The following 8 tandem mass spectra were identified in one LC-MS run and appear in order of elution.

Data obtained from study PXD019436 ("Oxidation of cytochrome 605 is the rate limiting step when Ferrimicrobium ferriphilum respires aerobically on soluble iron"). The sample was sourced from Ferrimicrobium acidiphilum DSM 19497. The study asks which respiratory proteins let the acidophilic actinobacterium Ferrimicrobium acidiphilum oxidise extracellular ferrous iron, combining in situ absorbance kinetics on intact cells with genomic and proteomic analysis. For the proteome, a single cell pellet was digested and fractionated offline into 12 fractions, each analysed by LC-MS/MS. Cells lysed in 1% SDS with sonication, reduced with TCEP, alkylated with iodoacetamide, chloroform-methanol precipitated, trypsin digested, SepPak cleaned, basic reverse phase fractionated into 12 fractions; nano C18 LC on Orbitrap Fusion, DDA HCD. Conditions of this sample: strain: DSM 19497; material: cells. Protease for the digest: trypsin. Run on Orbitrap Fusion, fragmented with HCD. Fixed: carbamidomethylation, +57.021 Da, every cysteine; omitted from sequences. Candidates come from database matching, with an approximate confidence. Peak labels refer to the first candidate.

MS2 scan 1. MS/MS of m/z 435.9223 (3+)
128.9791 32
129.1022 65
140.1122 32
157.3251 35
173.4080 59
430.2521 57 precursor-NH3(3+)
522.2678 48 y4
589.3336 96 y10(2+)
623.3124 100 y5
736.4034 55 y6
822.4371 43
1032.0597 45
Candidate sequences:
* KALEKLTSYPR, probability 90%

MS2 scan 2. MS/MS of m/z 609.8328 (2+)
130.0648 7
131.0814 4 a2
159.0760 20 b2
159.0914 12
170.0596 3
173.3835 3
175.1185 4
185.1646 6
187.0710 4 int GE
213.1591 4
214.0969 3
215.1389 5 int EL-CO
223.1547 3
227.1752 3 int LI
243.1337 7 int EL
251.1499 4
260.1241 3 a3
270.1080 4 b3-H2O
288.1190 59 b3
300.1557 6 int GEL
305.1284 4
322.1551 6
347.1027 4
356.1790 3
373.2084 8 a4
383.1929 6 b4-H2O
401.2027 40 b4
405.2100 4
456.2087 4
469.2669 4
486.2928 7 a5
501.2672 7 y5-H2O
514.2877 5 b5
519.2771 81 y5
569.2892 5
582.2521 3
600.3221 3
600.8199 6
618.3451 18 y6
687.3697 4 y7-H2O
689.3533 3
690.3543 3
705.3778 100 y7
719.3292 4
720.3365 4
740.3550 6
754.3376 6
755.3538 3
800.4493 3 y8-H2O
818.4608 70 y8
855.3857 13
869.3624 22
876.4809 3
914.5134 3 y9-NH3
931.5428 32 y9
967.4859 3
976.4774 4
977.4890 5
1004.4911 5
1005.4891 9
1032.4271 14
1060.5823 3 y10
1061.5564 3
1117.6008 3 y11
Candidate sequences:
* TGELISVPSSTK, probability 99%

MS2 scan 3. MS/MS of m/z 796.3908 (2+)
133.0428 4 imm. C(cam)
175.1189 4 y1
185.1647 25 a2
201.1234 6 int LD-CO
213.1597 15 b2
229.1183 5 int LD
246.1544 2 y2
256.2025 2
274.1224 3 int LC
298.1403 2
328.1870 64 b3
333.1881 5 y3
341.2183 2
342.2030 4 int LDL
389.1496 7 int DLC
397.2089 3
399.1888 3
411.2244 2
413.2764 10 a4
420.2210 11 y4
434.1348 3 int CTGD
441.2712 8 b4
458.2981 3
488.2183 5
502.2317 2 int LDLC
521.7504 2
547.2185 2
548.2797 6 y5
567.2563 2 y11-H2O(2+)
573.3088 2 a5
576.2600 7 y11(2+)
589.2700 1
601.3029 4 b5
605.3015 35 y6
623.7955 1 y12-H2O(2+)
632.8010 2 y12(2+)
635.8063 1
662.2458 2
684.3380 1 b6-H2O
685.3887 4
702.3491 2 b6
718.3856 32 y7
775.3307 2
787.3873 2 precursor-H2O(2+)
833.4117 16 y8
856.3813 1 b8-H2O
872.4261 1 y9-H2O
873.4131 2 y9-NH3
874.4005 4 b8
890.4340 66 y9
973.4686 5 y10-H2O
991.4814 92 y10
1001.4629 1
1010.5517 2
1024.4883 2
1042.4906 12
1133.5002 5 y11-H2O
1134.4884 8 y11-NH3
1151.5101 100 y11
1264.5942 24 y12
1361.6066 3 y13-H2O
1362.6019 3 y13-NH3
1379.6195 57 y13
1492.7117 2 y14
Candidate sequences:
* VLDLCTGDLGQSSAR, probability 99%

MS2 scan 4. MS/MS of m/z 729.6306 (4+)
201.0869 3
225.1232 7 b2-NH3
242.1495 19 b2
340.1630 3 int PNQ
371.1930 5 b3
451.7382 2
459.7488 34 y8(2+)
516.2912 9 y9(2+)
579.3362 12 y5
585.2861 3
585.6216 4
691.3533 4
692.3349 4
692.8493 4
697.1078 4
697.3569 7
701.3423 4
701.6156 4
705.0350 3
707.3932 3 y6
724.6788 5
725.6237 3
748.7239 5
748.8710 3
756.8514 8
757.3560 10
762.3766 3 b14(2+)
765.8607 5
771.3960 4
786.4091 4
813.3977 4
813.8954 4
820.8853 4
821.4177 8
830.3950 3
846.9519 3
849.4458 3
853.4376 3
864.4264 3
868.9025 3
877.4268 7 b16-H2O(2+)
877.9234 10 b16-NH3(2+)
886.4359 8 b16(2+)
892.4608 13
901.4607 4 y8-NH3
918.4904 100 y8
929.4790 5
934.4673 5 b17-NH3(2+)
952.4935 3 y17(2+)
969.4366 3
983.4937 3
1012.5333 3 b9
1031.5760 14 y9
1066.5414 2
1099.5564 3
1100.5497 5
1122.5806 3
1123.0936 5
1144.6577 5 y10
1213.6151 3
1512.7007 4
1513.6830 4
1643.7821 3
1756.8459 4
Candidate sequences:
* IQESDVIARPDPDSFTILPNQPHVAR, probability 90%

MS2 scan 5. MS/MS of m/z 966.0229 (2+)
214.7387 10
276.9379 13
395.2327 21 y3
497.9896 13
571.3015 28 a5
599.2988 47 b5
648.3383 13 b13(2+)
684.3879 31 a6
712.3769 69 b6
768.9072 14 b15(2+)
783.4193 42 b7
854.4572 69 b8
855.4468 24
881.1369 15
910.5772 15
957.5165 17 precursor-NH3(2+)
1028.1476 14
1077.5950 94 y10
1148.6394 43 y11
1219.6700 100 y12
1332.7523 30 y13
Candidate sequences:
* YLQGHIAAPSSLGQLFTK, probability 90%

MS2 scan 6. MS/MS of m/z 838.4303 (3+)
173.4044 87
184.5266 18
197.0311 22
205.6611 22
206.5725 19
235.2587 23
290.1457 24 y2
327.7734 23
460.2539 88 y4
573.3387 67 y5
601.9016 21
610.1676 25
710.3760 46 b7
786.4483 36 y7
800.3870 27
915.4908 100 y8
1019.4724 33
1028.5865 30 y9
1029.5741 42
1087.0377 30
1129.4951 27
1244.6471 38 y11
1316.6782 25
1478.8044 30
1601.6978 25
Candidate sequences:
* IDLPAAEPDLYASEIENVLGIDR, probability 90%

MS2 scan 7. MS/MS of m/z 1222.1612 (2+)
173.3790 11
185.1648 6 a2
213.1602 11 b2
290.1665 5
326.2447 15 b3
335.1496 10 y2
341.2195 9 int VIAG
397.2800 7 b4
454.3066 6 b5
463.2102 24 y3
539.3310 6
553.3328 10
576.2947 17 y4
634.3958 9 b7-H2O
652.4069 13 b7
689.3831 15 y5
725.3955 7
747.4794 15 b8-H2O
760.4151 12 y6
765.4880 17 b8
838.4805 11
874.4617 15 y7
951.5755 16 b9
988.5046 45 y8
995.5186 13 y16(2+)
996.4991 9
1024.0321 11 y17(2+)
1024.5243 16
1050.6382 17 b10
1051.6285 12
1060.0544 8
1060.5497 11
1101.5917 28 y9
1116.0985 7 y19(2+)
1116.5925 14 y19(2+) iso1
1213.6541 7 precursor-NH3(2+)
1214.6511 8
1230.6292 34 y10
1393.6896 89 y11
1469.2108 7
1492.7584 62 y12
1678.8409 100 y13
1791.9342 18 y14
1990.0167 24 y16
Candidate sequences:
* LVIAGPTLWVYEINNALLQCR, probability 99%

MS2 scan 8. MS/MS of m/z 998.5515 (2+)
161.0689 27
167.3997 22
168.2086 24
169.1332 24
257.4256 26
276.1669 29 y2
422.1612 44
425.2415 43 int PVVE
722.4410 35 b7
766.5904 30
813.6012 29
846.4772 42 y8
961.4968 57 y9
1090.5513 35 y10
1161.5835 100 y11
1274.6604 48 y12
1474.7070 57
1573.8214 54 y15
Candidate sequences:
* ILPVVEALAEDGVVSIDTR, probability 90%